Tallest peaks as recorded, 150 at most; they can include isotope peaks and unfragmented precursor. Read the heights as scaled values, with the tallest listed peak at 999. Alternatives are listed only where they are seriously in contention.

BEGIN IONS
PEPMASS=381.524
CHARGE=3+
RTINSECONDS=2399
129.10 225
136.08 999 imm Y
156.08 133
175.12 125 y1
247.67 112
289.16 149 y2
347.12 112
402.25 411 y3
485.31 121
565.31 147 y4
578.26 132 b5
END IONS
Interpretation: KGDNYYLNR
Match confidence: 0.99
PTMs: none
Chemical formula: C50H75N15O16
Monoisotopic mass: 1141.5516 Da
Cleavages seen: 4 of 8
From protein: Phenylalanine--tRNA ligase, mitochondrial (FARS2, O95363)
Location: 140-148
Neutral mass: 1141.550 Da

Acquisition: The sample was taken from Homo sapiens. Enzyme: trypsin. Acquired on Orbitrap Exploris 480 with HCD.